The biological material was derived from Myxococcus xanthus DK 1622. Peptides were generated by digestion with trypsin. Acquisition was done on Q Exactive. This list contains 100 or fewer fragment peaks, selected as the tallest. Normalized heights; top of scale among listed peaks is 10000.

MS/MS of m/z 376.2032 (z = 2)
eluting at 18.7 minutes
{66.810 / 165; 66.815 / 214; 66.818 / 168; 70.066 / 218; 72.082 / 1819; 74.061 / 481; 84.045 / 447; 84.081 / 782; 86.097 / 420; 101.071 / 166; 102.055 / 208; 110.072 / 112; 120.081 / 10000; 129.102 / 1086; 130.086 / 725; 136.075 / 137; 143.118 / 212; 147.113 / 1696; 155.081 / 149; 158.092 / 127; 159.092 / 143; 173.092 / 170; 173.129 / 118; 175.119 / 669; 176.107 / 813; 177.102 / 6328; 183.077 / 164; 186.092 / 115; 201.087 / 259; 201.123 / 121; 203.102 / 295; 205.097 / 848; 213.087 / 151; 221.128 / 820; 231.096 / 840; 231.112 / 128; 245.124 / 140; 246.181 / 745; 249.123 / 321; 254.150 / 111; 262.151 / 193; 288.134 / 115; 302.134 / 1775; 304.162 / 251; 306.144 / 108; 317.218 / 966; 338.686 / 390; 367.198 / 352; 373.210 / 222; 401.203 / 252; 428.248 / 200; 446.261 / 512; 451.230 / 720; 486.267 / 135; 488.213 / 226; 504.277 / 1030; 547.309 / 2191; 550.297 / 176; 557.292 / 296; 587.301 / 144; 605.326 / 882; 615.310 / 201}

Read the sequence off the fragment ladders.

Neutral precursor mass: 750.392 Da, from m/z 376.2032 at charge 2+.

The y ladder begins at 19.018 (water plus a proton) and is read from the C-terminus:
y1 147.113: +128.095 = K
y2 246.181: +99.068 = V
y3 317.218: +71.037 = A
y4 446.261: +129.043 = E
y5 547.309: +101.048 = T
Last y ion to MH+: 204.09 = a gap that fits F + G (order open)

b series read N-terminus first; origin at a proton (1.007):
b2 205.097: +204.090 = a gap that fits F + G (order open)
b3 306.144: +101.047 = T

So far the sequence reads <204.090>TEAVK, with masses in place of the unread parts.

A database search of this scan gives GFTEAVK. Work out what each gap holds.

Gap 204.090 -> GF (204.090)
Peptide mass: 750.391 Da (calculated).

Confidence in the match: near certain
Marked peaks: 147.113 y1, 246.181 y2, 317.218 y3, 446.261 y4, 547.309 y5, 205.097 b2, 306.144 b3, 129.102 y1-H2O, 130.086 y1-NH3, 428.248 y4-H2O, 338.686 y6-H2O++, 288.134 b3-H2O, 488.213 b5-H2O, 177.102 a2, 367.198 precursor-H2O++, 173.092 internal EA-CO, 183.077 internal EA-H2O, 201.087 internal EA, 203.102 internal TE-CO, 213.087 internal TE-H2O, 221.128 internal FT-CO, 231.096 internal TE, 231.112 internal FT-H2O, 249.123 internal FT, 302.134 internal TEA, 401.203 internal TEAV, 72.082 V immonium, 74.061 T immonium, 84.045 E-H2O immonium, 84.081 K-NH3 immonium, 102.055 E immonium, 120.081 F immonium